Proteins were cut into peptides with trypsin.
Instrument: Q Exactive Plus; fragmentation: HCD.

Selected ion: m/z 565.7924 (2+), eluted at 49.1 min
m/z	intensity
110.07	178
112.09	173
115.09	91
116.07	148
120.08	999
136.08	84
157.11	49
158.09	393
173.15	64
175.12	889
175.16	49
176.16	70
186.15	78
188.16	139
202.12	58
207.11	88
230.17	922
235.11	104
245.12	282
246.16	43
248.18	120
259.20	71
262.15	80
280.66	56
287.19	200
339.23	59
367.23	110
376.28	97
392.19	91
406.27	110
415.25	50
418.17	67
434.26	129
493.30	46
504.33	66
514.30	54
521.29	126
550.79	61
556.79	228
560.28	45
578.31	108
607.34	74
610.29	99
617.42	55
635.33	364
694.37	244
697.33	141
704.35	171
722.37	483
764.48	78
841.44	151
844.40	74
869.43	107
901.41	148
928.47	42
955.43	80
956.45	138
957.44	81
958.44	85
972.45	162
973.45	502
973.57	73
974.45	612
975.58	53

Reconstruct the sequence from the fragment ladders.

The 2+ precursor ion, m/z 565.7924, has neutral mass 1129.570 Da.

The y series goes from the C-terminus, and its starting value is water plus a proton (19.018):
y1 175.12: +156.10 = R
y2 262.15: +87.03 = S
y ion 610.29: +348.14 = a gap (residues unknown)
y ion 697.33: +87.04 = S
y ion 844.40: +147.07 = F
How far from the last y ion to MH+? 286.18 = G with the terminal +229.16

b series (read from the N-terminus; start 1.007, a proton):
b1 287.19: +286.18 = G with the terminal +229.16
b2 434.26: +147.07 = F
b3 521.29: +87.03 = S
b4 578.31: +57.02 = G
b5 635.33: +57.02 = G
b6 722.37: +87.04 = S
b7 869.43: +147.06 = F
Whole peptide (MH+, less water) minus the last b ion: 243.14 = a gap, perhaps R + S

(+229.16)-GFSGGSFSR, calculated mass 1129.572 Da, is the peptide that was matched.

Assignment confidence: firm
Marked peaks:
  175.12 y1
  262.15 y2
  610.29 y6
  697.33 y7
  844.40 y8
  287.19 b1
  434.26 b2
  521.29 b3
  578.31 b4
  635.33 b5
  722.37 b6
  869.43 b7
  157.11 y1-H2O
  158.09 y1-NH3
  245.12 y2-NH3
  392.19 y3-NH3
  704.35 b6-H2O
  259.20 a1
  406.27 a2
  493.30 a3
  607.34 a5
  694.37 a6
  841.44 a7
  556.79 prec-H2O 2+
  207.11 internal FS-CO
  235.11 internal FS
  112.09 Imm-R-NH3
  120.08 Imm-F
  230.17 cleaved tag